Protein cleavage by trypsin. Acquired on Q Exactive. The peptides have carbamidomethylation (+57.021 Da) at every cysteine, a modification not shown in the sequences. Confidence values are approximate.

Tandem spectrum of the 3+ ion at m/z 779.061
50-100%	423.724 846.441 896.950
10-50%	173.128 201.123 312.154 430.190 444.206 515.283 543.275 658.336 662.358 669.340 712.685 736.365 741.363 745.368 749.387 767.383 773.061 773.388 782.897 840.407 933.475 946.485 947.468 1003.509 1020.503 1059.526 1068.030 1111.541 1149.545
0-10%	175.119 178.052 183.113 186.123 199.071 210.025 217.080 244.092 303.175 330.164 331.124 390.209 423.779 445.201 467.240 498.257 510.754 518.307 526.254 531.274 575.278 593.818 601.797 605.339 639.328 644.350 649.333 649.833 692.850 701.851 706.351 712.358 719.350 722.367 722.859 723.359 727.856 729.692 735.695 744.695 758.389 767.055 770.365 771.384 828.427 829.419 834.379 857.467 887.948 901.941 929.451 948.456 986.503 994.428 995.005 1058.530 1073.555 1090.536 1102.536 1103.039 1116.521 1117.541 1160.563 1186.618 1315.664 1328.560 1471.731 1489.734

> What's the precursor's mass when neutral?
2334.161 Da. Working: subtract the proton mass 1.00728 from the m/z, then multiply by 3.

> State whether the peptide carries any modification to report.
No, there is none to report.

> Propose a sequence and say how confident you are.
LSENVIDRMKESSPSGSKSQR (0.99)

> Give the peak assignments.
846.441	y8
896.950	y16^2
423.724	y8^2
773.388	precursor-17^3
1020.503	y10
741.363	y20^3
1111.541	y20^2
1003.509	y18^2
1068.030	y19^2
782.897	y14^2
749.387	y7
658.336	b11^2
933.475	y9
1149.545	y11
946.485	y17^2
773.061	precursor-18^3
201.123	b2
840.407	y15^2
173.128	a2
745.368	b13^2
662.358	y6
543.275	b5
444.206	b4
669.340	y18^3
312.154	b3-18
1059.526	y19-17^2
736.365	b13-18^2
430.190	SENV internal
515.283	a5
183.113	b2-18
644.350	y6-18
712.358	y19^3
1058.530	b9
467.240	y9^2
175.119	y1
510.754	y10^2
649.833	b11-18^2 isotope
1489.734	b13
701.851	b12^2
1103.039	y20-17^2
1471.731	b13-18
649.333	b11-18^2
390.209	y3
331.124	SEN internal
639.328	y12^2
1186.618	b10
526.254	b5-17
1315.664	b11
995.005	y18-17^2
244.092	EN internal
887.948	y16-18^2
828.427	y8-18
771.384	b7
575.278	y11^2
199.071	SE-18 internal
518.307	y4
829.419	y8-17
593.818	b10^2
692.850	b12-18^2
605.339	y5
330.164	b3
217.080	SE internal
303.175	y2
1102.536	y20-18^2